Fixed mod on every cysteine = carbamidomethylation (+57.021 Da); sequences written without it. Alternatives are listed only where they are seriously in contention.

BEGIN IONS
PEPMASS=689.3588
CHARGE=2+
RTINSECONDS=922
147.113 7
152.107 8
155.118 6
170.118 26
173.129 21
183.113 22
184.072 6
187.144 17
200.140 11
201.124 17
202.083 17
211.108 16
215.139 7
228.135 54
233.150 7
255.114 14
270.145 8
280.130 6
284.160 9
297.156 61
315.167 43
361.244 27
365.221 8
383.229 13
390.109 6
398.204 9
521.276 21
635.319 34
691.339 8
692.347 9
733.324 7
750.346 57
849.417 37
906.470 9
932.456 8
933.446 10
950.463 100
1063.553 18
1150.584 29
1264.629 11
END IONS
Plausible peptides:
- INSITVDNCK(+86.04)K (0.70)
- INSITVDNCKK(+86.04) (0.20)
Too few site-determining ions to place the modification firmly.
Species: Mus musculus | Neutral mass: 1376.703 Da
Peak annotations, assuming the first: 147.113 -> y1, 173.129 -> SI-CO internal, 183.113 -> SI-H2O internal, 184.072 -> NS-H2O internal, 187.144 -> IT-CO internal, 200.140 -> a2, 201.124 -> SI internal, 202.083 -> NS internal, 211.108 -> b2-NH3, 215.139 -> IT internal, 228.135 -> b2, 297.156 -> b3-H2O, 315.167 -> b3, 361.244 -> y2, 390.109 -> DNC internal, 521.276 -> y3, 635.319 -> y4, 733.324 -> y5-NH3, 750.346 -> y5, 849.417 -> y6, 932.456 -> y7-H2O, 950.463 -> y7, 1063.553 -> y8, 1150.584 -> y9, 1264.629 -> y10

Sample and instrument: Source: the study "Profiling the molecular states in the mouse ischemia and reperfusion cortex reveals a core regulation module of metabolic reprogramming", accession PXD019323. Origin (species): Mus musculus. Digested with trypsin. Instrument used: Q Exactive Plus. Fragmentation used: HCD.